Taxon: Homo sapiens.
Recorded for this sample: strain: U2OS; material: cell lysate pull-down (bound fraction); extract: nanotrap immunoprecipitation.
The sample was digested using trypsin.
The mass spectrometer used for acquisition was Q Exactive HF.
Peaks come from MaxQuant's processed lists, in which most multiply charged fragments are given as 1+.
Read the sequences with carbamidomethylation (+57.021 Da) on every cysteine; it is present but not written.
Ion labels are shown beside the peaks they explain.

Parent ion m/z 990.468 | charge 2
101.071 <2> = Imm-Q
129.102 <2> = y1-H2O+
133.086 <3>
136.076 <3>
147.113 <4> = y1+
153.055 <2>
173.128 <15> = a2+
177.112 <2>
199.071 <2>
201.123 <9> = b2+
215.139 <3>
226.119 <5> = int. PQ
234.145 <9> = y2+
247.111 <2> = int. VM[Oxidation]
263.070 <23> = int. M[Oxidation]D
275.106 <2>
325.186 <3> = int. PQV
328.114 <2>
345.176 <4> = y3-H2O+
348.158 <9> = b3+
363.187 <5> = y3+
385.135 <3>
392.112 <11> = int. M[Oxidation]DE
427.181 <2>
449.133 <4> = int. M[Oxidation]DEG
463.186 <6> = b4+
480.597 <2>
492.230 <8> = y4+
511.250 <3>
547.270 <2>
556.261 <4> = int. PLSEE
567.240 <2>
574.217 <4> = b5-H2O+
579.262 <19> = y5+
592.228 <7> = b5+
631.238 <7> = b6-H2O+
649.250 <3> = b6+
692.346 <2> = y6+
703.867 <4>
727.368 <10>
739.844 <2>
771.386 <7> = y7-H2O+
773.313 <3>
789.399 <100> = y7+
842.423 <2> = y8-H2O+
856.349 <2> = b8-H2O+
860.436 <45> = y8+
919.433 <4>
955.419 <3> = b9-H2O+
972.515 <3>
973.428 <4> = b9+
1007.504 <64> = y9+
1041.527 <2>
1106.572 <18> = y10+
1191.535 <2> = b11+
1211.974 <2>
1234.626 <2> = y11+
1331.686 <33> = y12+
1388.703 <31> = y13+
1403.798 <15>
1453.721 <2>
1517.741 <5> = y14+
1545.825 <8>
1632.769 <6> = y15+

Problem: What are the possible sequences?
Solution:
1. TVM[Oxidation]DEGPQVFAPLSEESK, almost certain, 99%

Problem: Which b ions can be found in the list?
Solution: b2, b3, b4, b5, b6, b9 and b11.